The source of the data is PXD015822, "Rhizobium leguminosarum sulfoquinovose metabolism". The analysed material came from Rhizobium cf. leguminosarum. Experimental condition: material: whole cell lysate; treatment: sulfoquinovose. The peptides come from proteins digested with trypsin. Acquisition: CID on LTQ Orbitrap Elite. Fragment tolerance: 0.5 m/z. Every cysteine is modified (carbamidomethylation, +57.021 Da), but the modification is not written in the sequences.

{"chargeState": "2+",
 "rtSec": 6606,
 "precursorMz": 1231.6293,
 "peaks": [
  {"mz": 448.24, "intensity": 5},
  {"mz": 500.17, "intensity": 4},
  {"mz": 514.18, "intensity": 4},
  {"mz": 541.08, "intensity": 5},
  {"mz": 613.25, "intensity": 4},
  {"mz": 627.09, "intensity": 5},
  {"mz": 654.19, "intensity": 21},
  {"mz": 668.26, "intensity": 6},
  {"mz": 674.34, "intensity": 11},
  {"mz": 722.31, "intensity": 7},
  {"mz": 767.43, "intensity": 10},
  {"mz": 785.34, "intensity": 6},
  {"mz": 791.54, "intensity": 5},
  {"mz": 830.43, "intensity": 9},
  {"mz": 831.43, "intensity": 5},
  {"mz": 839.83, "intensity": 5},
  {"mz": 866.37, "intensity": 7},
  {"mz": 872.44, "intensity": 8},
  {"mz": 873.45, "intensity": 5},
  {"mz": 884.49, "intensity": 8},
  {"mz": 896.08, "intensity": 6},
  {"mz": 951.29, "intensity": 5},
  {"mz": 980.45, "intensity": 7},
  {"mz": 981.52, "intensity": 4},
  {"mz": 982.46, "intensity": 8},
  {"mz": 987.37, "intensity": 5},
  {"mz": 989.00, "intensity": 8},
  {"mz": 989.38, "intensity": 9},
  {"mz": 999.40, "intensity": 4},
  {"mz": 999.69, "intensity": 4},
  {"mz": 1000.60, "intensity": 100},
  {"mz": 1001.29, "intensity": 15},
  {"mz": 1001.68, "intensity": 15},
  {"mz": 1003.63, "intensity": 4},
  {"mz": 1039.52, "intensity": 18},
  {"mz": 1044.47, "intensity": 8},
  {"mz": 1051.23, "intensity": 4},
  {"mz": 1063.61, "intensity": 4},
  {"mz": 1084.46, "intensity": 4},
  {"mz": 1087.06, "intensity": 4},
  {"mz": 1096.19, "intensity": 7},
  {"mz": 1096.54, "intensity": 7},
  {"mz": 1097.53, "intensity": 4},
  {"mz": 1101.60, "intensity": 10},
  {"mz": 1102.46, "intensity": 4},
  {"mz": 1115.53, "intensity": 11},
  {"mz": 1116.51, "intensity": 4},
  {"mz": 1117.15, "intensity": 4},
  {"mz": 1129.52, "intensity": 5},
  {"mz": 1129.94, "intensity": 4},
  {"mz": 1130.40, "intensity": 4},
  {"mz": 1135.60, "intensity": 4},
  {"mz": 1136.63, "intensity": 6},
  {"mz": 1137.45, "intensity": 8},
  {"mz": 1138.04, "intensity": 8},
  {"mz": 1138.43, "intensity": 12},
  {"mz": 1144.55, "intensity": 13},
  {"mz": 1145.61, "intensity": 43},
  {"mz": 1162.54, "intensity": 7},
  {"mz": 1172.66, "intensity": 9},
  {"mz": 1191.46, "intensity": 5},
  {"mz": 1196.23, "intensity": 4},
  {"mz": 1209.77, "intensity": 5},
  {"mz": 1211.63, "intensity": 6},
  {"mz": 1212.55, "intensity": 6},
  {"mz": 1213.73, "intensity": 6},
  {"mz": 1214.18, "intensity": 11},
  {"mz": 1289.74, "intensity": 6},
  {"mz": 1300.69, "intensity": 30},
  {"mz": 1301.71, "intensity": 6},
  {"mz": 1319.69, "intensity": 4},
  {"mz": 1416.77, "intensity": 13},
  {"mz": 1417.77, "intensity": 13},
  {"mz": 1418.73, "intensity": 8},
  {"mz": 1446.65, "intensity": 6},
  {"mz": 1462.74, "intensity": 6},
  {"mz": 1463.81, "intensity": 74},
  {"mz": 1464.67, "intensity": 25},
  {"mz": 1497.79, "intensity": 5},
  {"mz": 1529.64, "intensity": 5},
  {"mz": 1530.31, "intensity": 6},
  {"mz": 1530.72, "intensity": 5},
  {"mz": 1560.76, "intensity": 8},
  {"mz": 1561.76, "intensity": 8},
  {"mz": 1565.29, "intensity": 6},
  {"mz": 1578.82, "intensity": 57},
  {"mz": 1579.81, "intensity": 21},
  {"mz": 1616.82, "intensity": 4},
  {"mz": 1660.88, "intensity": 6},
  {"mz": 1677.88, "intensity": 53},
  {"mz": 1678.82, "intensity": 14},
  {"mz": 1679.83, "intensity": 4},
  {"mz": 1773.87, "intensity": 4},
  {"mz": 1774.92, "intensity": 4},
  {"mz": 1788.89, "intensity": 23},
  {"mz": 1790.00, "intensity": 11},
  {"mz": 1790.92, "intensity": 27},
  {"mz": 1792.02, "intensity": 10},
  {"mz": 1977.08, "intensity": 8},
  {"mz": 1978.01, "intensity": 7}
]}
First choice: GDVLTWLVDYANDGLRPETSLK
How sure: 0.99
Other possibilities: none close
PTMs: none; Chemical formula: C110H172N28O36; Mass error: -2.0 ppm; Intensity explained: 66%; Precursor neutral mass: 2461.244 Da; Order taken from the database: G1-D2, A11-N12, G14-L15, P17-E18, T19-K22
Peak annotations: 448.24 (y4), 654.19 (b6-H2O), 674.34 (y6), 767.43 (b7-H2O), 785.34 (b7), 830.43 (y7), 831.43 (y7 M+1), 884.49 (b8), 896.08 (y16^2+), 982.46 (b9-NH3 or y9-H2O), 989.38 (y17^2+), 1000.60 (y9), 1039.52 (y18^2+), 1096.19 (y19^2+), 1115.53 (y10), 1116.51 (y10 M+1), 1144.55 (b10-H2O), 1145.61 (y20^2+), 1162.54 (b10), 1211.63 (y11-H2O), 1212.55 (y11-NH3), 1300.69 (y12), 1301.71 (y12 M+1), 1319.69 (a12), 1446.65 (y13-NH3), 1462.74 (b13), 1463.81 (y13), 1464.67 (y13 M+1), 1560.76 (y14-H2O), 1578.82 (y14), 1579.81 (y14 M+1), 1660.88 (y15-NH3), 1677.88 (y15), 1678.82 (y15 M+1), 1773.87 (y16-NH3), 1774.92 (y16-NH3 M+1), 1788.89 (b16), 1790.00 (b16 M+1), 1790.92 (y16), 1792.02 (y16 M+1), 1977.08 (y17), 1978.01 (y17 M+1)